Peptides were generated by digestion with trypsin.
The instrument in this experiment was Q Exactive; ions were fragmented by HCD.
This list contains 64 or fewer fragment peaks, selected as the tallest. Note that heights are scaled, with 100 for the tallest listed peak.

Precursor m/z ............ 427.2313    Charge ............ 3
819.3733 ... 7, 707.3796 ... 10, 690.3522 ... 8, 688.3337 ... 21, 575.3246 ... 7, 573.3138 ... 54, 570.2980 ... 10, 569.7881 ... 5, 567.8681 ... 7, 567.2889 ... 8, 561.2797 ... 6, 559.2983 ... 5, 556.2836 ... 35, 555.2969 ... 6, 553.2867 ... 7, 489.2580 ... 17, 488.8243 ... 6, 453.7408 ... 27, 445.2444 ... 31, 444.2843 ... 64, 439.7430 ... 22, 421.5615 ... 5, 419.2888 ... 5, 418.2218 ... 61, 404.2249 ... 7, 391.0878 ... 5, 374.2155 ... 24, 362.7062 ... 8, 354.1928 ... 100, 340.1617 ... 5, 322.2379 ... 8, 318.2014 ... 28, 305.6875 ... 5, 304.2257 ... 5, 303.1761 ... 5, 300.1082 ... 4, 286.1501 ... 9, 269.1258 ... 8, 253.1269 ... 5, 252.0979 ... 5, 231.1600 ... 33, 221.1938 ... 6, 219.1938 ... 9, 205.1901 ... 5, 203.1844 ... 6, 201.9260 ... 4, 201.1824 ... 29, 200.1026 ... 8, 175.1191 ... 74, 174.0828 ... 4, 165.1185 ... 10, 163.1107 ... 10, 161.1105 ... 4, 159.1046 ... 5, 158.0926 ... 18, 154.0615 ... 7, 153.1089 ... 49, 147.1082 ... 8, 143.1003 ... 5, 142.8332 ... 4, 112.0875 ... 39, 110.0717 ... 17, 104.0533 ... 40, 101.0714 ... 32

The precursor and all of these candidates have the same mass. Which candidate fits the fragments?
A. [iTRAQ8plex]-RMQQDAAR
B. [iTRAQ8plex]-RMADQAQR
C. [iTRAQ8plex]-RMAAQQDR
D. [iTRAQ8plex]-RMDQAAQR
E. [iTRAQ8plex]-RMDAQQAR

Option D: [iTRAQ8plex]-RMDQAAQR.

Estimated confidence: very high
Peak assignments:
101.0714,imm Q
104.0533,imm M
112.0875,imm R-NH3
158.0926,y1-NH3
175.1191,y1
200.1026,int QA
231.1600,b1(2+)
286.1501,y2-NH3
303.1761,y2
354.1928,b3(2+)
374.2155,y3
418.2218,b4(2+)
453.7408,b5(2+)
489.2580,b6(2+)
553.2867,b7(2+)
556.2836,y5-NH3
573.3138,y5
575.3246,b2-NH3
688.3337,y6
690.3522,b3-NH3
707.3796,b3
819.3733,y7